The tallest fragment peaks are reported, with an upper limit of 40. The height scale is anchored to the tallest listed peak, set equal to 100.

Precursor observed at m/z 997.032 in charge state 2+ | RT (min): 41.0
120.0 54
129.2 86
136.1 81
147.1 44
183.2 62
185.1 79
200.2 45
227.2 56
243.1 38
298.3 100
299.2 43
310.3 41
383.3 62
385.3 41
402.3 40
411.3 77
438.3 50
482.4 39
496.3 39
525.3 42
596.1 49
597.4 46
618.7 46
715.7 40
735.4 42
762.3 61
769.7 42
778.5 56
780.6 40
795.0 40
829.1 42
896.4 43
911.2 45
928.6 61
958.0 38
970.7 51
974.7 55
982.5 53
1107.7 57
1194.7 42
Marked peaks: y1 147.1, y2 310.3, y4 438.3, y10 970.7, y11 1107.7, y12 1194.7, y14^2 735.4, b2 185.1, b3 298.3, b4 411.3, y1-H2O 129.2, Imm-F 120.0, Imm-Y 136.1
Proposed sequence: SPIIIQFSHGGASFIAGYK
ID confidence: 0.99
Elemental formula: C94H141N23O25; Calculated mass: 1992.0469 Da; Protein: Fructose-bisphosphate aldolase class 2 (fbaA, P57526); Residues: 54-72

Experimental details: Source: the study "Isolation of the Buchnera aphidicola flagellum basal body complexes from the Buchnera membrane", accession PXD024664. Sampled organism(s): Buchnera aphidicola str. APS (Acyrthosiphon pisum). Sample conditions: strain: APS (symbiont of Acyrthosiphon pisum); material: Buchnera cells isolated from pea aphids; host: Acyrthosiphon pisum line LSR1, 4th instar. enzyme=trypsin. The mass spectrometer used for acquisition was Orbitrap Fusion. MS2 resolution: low (0.5 m/z tolerance).